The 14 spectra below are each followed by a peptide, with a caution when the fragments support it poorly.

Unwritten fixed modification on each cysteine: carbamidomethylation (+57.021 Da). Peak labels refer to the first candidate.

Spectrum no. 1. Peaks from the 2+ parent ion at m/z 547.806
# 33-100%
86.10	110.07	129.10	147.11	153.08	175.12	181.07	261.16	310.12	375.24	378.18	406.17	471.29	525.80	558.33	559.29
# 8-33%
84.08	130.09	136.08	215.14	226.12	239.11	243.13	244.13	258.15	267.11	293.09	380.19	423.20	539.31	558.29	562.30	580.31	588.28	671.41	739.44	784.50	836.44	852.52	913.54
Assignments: 147.11 (y1 +K), 261.16 (y2 +N), 471.29 (y4 +PI), 558.33 (y5 +S), 671.41 (y6 +I), 784.50 (y7 +I), 913.54 (y8 +E), 129.10 (y1-H2O), 130.09 (y1-NH3), 244.13 (y2-NH3), 84.08 (imm K-NH3), 86.10 (imm L/I), 110.07 (imm H)
Sequences that fit:
* (+42.01)-HEIISPINK with an M+2 precursor (0.90)
Explained intensity: 42%
Measured neutral mass: 1093.597 Da (M+2 peak)

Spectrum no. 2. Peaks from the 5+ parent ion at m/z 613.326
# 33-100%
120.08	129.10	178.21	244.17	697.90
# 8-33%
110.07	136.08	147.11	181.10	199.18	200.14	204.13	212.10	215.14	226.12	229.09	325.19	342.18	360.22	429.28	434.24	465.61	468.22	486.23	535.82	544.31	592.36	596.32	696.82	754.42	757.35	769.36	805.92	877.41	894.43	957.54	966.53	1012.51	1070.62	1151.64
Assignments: nothing assigned
Sequences that fit: not identified
Measured neutral mass: 3061.594 Da

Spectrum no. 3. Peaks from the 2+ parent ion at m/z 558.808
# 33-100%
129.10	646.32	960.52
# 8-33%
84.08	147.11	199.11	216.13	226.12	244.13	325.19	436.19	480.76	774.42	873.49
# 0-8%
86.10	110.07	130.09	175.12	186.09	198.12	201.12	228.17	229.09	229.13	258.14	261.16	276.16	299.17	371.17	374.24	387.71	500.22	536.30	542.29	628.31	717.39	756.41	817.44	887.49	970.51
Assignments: nothing assigned
Sequences that fit: none found
Measured neutral mass: 1115.601 Da

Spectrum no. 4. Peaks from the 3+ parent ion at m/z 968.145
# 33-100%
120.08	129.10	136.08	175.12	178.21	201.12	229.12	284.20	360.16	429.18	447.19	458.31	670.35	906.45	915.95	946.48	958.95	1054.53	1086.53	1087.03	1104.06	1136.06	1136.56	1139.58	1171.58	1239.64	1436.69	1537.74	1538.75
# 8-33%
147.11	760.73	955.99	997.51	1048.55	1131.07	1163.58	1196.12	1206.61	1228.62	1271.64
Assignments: nothing assigned
Sequences that fit: no confident match
Measured neutral mass: 2901.413 Da

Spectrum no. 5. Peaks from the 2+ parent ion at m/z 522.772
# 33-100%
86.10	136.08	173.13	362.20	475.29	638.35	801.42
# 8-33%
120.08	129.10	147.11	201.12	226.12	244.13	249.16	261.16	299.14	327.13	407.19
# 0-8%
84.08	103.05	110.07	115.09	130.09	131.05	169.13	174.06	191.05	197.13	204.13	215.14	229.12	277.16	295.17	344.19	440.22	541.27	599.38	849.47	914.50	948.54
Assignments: 147.11 (y1 +K), 204.13 (y2 +G), 261.16 (y3 +G), 362.20 (y4 +T), 475.29 (y5 +I), 638.35 (y6 +Y), 801.42 (y7 +Y), 914.50 (y8 +I), 129.10 (y1-H2O), 130.09 (y1-NH3), 244.13 (y3-NH3), 344.19 (y4-H2O), 215.14 (a2), 249.16 (int IY-CO), 277.16 (int IY), 299.14 (int YY-CO), 327.13 (int YY), 440.22 (int IYY), 541.27 (int YYIT), 84.08 (imm K-NH3), 86.10 (imm L/I), 136.08 (imm Y)
Sequences that fit:
* (+42.01)-SIYYITGGK with an M+1 precursor (0.99)
Explained intensity: 77%
Measured neutral mass: 1043.529 Da (M+1 peak)

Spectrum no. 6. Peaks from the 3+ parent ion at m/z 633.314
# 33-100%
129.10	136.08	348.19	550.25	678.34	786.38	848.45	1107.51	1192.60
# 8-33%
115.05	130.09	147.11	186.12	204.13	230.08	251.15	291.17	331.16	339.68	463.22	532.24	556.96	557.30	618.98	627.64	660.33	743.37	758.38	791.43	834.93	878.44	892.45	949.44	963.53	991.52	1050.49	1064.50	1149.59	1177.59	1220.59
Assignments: 147.11 (y1 +K), 204.13 (y2 +G), 291.17 (y3 +S), 348.19 (y4 +G), 463.22 (y5 +D), 550.25 (y6 +S), 678.34 (y7 +K), 339.68 (y7++), 791.43 (y8 +I), 848.45 (y9 +G), 834.93 (y16++), 556.96 (y16+++), 892.45 (y17++ +D), 129.10 (y1-H2O), 130.09 (y1-NH3), 186.12 (y2-H2O), 331.16 (y4-NH3), 532.24 (y6-H2O), 660.33 (y7-H2O), 136.08 (imm Y), 557.30 (y16+++ 13C)
Sequences that fit:
* (+42.01)-ADGTRLEYTGIKSDGSGK with an M+1 precursor (0.99)
Explained intensity: 61%
Measured neutral mass: 1896.920 Da (M+1 peak)

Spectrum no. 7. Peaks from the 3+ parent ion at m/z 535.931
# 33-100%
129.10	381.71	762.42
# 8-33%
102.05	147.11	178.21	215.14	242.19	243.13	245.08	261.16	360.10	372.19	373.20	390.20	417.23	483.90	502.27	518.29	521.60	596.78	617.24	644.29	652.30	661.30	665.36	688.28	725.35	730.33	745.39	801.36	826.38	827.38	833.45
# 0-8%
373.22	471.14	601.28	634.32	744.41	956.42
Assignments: 147.11 (y1 +K), 261.16 (y2 +N), 390.20 (y3 +E), 518.29 (y4 +K), 665.36 (y5 +F), 762.42 (y6 +P), 381.71 (y6++), 833.45 (y7 +A), 417.23 (y7++), 596.78 (y10++ +DDE), 661.30 (y11++ +E), 725.35 (y12++ +K), 483.90 (y12+++), 129.10 (y1-H2O), 372.19 (y3-H2O), 744.41 (y6-H2O), 745.39 (y6-NH3), 373.20 (y6-NH3++), 652.30 (y11-H2O++), 245.08 (int ED), 360.10 (int EDD), 373.22 (int PFK), 502.27 (int PFKE), 102.05 (imm E)
Sequences that fit:
* (+42.01)-LKEDDEAPFKENK with an M+1 precursor (0.99)
Explained intensity: 74%
Measured neutral mass: 1604.771 Da (M+1 peak)

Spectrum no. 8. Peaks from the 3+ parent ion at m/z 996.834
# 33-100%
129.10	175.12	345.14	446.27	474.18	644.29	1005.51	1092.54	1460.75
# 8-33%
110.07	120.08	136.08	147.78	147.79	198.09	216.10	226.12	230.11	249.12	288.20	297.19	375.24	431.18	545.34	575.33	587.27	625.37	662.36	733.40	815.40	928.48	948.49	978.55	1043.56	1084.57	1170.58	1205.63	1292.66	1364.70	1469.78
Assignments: nothing assigned
Sequences that fit: none found
Measured neutral mass: 2987.480 Da

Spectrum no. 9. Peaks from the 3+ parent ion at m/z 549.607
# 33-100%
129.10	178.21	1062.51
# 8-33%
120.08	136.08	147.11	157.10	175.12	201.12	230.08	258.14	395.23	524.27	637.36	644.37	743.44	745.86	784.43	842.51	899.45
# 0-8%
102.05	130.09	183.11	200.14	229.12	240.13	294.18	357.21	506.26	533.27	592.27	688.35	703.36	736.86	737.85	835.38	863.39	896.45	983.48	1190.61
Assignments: 147.11 (y1 +K), 294.18 (y2 +F), 395.23 (y3 +T), 524.27 (y4 +E), 637.36 (y5 +L), 784.43 (y6 +F), 899.45 (y7 +D), 1062.51 (y8 +Y), 1190.61 (y9 +K), 688.35 (y11++ +NA), 745.86 (y12++ +D), 129.10 (y1-H2O), 130.09 (y1-NH3), 506.26 (y4-H2O), 736.86 (y12-H2O++), 200.14 (int AK), 230.08 (int DN), 102.05 (imm E), 120.08 (imm F), 136.08 (imm Y)
Sequences that fit:
* (+42.01)-IDNAKYDFLETFK with an M+1 precursor (0.98)
Explained intensity: 65%
Measured neutral mass: 1645.799 Da (M+1 peak)

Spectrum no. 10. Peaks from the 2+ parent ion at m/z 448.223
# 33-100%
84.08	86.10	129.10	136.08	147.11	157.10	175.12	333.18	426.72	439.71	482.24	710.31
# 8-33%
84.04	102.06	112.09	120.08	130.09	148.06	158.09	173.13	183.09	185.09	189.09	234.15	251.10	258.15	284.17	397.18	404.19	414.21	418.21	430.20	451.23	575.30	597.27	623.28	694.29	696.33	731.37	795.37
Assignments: 175.12 (y1 +R), 482.24 (y4 +YSG), 597.27 (y5 +D), 696.33 (y6 +V), 158.09 (y1-NH3), 112.09 (imm R-NH3), 136.08 (imm Y)
Sequences that fit:
* (+42.01)-RVDYSGR with an M+1 precursor (0.90)
Explained intensity: 19%
Measured neutral mass: 894.431 Da (M+1 peak)

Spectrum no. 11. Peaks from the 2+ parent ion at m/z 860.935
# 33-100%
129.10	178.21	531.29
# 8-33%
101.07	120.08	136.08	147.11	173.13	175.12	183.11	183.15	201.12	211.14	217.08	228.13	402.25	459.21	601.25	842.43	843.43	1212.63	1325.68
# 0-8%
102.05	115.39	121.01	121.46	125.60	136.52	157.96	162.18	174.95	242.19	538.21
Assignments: nothing assigned
Sequences that fit: unknown
Measured neutral mass: 1719.855 Da

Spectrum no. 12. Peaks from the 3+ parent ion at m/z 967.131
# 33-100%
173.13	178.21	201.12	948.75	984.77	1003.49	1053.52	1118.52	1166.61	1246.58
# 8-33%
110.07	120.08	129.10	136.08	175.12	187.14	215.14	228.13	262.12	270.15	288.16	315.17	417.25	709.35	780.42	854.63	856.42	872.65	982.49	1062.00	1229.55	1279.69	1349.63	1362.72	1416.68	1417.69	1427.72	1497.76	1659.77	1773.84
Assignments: nothing assigned
Sequences that fit: none found
Measured neutral mass: 2898.371 Da

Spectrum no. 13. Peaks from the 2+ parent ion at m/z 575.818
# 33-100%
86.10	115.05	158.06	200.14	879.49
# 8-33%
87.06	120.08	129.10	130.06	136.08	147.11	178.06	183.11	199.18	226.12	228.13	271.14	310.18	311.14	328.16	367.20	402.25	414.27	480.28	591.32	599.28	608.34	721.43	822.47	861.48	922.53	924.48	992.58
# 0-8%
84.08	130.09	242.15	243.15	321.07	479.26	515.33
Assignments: nothing assigned
Sequences that fit: unknown
Measured neutral mass: 1149.621 Da

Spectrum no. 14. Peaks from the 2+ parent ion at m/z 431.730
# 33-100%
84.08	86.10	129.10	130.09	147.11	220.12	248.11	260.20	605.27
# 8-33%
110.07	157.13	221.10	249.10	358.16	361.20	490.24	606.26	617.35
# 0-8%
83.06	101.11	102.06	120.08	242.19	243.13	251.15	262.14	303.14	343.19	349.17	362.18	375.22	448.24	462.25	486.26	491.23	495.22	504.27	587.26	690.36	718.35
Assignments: 147.11 (y1 +K), 260.20 (y2 +L), 375.22 (y3 +N(+0.98)), 490.24 (y4 +N(+0.98)), 605.27 (y5 +D), 303.14 (y5++), 129.10 (y1-H2O), 130.09 (y1-NH3), 242.19 (y2-H2O), 587.26 (y5-H2O), 84.08 (imm K-NH3), 86.10 (imm L/I), 101.11 (imm K)
Sequences that fit:
* (+42.01)-IVDN(+0.98)N(+0.98)LK with an M+3 precursor (0.99)
Explained intensity: 60%
Measured neutral mass: 861.445 Da (M+3 peak)

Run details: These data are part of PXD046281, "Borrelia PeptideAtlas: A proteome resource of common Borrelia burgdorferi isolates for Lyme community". Sample organism: Borreliella burgdorferi.